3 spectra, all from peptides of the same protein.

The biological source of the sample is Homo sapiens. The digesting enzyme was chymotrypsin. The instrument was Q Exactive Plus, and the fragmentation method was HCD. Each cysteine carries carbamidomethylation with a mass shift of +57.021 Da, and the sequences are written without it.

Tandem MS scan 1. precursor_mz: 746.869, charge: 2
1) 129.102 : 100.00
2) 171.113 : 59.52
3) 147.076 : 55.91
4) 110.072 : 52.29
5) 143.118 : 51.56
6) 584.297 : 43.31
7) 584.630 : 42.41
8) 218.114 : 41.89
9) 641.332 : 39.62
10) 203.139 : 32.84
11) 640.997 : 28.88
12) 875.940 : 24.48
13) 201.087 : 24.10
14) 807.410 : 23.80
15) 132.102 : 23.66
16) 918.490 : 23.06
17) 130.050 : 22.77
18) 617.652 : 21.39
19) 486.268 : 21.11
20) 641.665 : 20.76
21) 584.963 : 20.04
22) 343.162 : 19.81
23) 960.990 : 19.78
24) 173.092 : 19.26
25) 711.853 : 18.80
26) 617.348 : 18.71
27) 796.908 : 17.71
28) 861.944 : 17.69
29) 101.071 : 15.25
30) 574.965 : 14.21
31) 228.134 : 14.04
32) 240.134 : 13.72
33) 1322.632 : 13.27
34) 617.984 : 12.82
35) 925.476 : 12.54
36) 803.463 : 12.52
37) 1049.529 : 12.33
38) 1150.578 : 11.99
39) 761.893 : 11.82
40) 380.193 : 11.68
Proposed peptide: VAGDTMDSVKQSAAL (prob. 0.99)
Assignments:
1) 129.102 : 100.00 ?
2) 171.113 : 59.52 b2
3) 147.076 : 55.91 ?
4) 110.072 : 52.29 ?
5) 143.118 : 51.56 a2
6) 584.297 : 43.31 ?
7) 584.630 : 42.41 ?
8) 218.114 : 41.89 ?
9) 641.332 : 39.62 ?
10) 203.139 : 32.84 y2
11) 640.997 : 28.88 ?
12) 875.940 : 24.48 ?
13) 201.087 : 24.10 ?
14) 807.410 : 23.80 ?
15) 132.102 : 23.66 y1
16) 918.490 : 23.06 y9
17) 130.050 : 22.77 ?
18) 617.652 : 21.39 ?
19) 486.268 : 21.11 ?
20) 641.665 : 20.76 ?
21) 584.963 : 20.04 ?
22) 343.162 : 19.81 b4
23) 960.990 : 19.78 ?
24) 173.092 : 19.26 ?
25) 711.853 : 18.80 ?
26) 617.348 : 18.71 ?
27) 796.908 : 17.71 ?
28) 861.944 : 17.69 ?
29) 101.071 : 15.25 imm Q
30) 574.965 : 14.21 ?
31) 228.134 : 14.04 b3
32) 240.134 : 13.72 ?
33) 1322.632 : 13.27 y13
34) 617.984 : 12.82 ?
35) 925.476 : 12.54 ?
36) 803.463 : 12.52 y8
37) 1049.529 : 12.33 y10
38) 1150.578 : 11.99 y11
39) 761.893 : 11.82 ?
40) 380.193 : 11.68 ?

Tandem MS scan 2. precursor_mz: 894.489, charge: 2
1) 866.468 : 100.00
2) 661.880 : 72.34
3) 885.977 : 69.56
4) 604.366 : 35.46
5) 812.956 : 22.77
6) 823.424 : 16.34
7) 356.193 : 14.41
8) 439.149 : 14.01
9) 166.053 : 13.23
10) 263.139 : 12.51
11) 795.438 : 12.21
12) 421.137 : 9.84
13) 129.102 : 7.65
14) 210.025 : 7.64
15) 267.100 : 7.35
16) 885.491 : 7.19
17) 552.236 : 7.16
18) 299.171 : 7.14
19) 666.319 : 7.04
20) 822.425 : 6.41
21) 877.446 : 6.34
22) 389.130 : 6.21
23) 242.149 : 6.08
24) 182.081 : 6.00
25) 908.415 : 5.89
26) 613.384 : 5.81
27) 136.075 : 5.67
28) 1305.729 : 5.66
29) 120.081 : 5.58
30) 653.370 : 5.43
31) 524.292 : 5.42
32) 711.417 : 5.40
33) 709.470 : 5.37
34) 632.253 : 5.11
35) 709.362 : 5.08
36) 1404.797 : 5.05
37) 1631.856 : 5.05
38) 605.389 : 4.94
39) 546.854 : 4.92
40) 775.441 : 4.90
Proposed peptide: RVIQIVINRDDVQGY (prob. 0.99)
Assignments:
1) 866.468 : 100.00 ?
2) 661.880 : 72.34 b11^2+
3) 885.977 : 69.56 prec-17^2+
4) 604.366 : 35.46 b10^2+
5) 812.956 : 22.77 ?
6) 823.424 : 16.34 ?
7) 356.193 : 14.41 ?
8) 439.149 : 14.01 ?
9) 166.053 : 13.23 ?
10) 263.139 : 12.51 ?
11) 795.438 : 12.21 b14-17^2+
12) 421.137 : 9.84 ?
13) 129.102 : 7.65 ?
14) 210.025 : 7.64 ?
15) 267.100 : 7.35 ?
16) 885.491 : 7.19 prec-18^2+
17) 552.236 : 7.16 ?
18) 299.171 : 7.14 ?
19) 666.319 : 7.04 ?
20) 822.425 : 6.41 ?
21) 877.446 : 6.34 ?
22) 389.130 : 6.21 ?
23) 242.149 : 6.08 internal-IQ
24) 182.081 : 6.00 y1
25) 908.415 : 5.89 ?
26) 613.384 : 5.81 ?
27) 136.075 : 5.67 imm Y
28) 1305.729 : 5.66 b11-17
29) 120.081 : 5.58 ?
30) 653.370 : 5.43 b11-17^2+
31) 524.292 : 5.42 ?
32) 711.417 : 5.40 b12^2+
33) 709.470 : 5.37 b6
34) 632.253 : 5.11 ?
35) 709.362 : 5.08 ?
36) 1404.797 : 5.05 b12-17
37) 1631.856 : 5.05 ?
38) 605.389 : 4.94 ?
39) 546.854 : 4.92 b9^2+
40) 775.441 : 4.90 b13^2+

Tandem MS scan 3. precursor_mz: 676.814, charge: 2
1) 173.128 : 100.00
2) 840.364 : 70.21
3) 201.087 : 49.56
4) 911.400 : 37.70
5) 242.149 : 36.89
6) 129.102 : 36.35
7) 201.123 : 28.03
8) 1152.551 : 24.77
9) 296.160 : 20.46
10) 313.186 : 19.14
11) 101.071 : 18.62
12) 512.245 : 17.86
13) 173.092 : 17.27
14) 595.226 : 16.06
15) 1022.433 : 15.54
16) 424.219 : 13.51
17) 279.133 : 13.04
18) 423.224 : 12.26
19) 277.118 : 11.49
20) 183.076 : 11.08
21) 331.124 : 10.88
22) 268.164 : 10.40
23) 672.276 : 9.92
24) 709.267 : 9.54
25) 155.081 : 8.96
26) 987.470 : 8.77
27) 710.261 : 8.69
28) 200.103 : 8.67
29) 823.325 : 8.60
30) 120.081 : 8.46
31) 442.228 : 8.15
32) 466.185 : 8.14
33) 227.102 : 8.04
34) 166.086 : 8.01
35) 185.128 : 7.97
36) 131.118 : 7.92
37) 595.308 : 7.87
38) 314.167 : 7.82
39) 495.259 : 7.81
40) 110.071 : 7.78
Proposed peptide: EALQAPACHENL (prob. 0.99)
Assignments:
1) 173.128 : 100.00 ?
2) 840.364 : 70.21 y7
3) 201.087 : 49.56 b2
4) 911.400 : 37.70 y8
5) 242.149 : 36.89 internal-LQ
6) 129.102 : 36.35 ?
7) 201.123 : 28.03 ?
8) 1152.551 : 24.77 y10
9) 296.160 : 20.46 b3-18
10) 313.186 : 19.14 internal-ALQ
11) 101.071 : 18.62 imm Q
12) 512.245 : 17.86 y4
13) 173.092 : 17.27 a2
14) 595.226 : 16.06 internal-PACHE
15) 1022.433 : 15.54 y9-17
16) 424.219 : 13.51 b4-18
17) 279.133 : 13.04 ?
18) 423.224 : 12.26 ?
19) 277.118 : 11.49 ?
20) 183.076 : 11.08 b2-18
21) 331.124 : 10.88 ?
22) 268.164 : 10.40 ?
23) 672.276 : 9.92 y5
24) 709.267 : 9.54 internal-PACHEN
25) 155.081 : 8.96 ?
26) 987.470 : 8.77 ?
27) 710.261 : 8.69 ?
28) 200.103 : 8.67 internal-QA
29) 823.325 : 8.60 ?
30) 120.081 : 8.46 ?
31) 442.228 : 8.15 b4
32) 466.185 : 8.14 internal-PACH
33) 227.102 : 8.04 ?
34) 166.086 : 8.01 ?
35) 185.128 : 7.97 internal-AL
36) 131.118 : 7.92 ?
37) 595.308 : 7.87 ?
38) 314.167 : 7.82 b3
39) 495.259 : 7.81 b5-18
40) 110.071 : 7.78 imm H

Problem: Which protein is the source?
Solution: AP-2 complex subunit alpha-2 (AP2A2, O94973).

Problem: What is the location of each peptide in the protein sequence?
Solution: VAGDTMDSVKQSAAL (156-170), RVIQIVINRDDVQGY (463-477), EALQAPACHENL (484-495).

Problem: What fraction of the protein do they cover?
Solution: The covered part amounts to 42 of 939 residues (4%).